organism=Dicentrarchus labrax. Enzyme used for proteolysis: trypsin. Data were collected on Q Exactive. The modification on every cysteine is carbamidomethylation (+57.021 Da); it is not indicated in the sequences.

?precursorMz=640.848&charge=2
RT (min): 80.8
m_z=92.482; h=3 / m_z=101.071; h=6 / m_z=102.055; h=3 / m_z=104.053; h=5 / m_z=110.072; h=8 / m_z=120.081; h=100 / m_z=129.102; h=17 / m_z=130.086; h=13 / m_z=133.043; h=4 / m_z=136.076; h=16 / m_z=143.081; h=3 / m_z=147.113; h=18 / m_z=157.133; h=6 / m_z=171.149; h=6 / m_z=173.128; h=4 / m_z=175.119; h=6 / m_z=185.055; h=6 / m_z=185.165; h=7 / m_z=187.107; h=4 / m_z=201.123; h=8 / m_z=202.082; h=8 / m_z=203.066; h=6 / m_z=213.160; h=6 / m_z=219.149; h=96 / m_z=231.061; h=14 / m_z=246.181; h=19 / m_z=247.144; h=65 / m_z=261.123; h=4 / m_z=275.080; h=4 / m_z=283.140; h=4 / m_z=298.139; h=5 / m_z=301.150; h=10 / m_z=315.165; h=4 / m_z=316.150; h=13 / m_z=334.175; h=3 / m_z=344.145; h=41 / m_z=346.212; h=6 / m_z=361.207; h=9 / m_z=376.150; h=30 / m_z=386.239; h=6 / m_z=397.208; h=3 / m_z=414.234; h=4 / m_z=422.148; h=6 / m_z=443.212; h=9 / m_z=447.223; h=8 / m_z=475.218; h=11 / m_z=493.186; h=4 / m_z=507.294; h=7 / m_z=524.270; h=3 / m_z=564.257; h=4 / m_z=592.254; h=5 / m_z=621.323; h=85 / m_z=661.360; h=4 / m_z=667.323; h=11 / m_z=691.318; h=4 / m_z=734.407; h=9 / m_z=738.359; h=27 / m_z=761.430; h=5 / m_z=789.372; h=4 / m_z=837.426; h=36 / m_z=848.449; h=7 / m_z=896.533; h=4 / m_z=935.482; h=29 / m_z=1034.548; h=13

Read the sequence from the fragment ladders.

Precursor m/z = 640.848, charge = 2+, neutral mass = 1279.681 Da.

y series, C-terminal residue first, counted from water plus a proton (19.018):
y1 147.113: +128.095 = K
y2 246.181: +99.068 = V
y3 361.207: +115.026 = D
y4 524.270: +163.063 = Y
y5 621.323: +97.053 = P
y6 734.407: +113.084 = L/I
y7 848.449: +114.042 = N
y8 935.482: +87.033 = S
y9 1034.548: +99.066 = V
The whole peptide (MH+) lies 246.14 above the last y ion, matching a gap that fits F + V (order open)

For the b series, read from the N-terminus and start from a proton (1.007):
b2 247.144: +246.137 = a gap that fits F + V (order open)
b3 346.212: +99.068 = V

The steps fix [gap 246.137]VSNLPYDVK, where a mass stands for residues that they leave open. Leu and Ile weigh the same, so both are written L.

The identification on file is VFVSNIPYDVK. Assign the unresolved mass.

Gap 246.137 -> VF (246.137)
The whole peptide comes to 1279.681 Da, against 1279.681 measured.

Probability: 99%
Labelled peaks: 120.08 -> Imm-F; 129.10 -> y1-H2O+; 130.09 -> y1-NH3+; 136.08 -> Imm-Y; 147.11 -> y1+; 187.11 -> VS internal; 202.08 -> SN internal; 219.15 -> a2+; 246.18 -> y2+; 247.14 -> b2+; 261.12 -> PY internal; 283.14 -> VSN-H2O internal; 301.15 -> VSN internal; 315.17 -> SNI internal; 334.18 -> FVS internal; 346.21 -> b3+; 361.21 -> y3+; 376.15 -> PYD internal; 414.23 -> VSNI internal; 475.22 -> PYDV internal; 524.27 -> y4+; 621.32 -> y5+; 734.41 -> y6+; 848.45 -> y7+; 935.48 -> y8+; 1034.55 -> y9+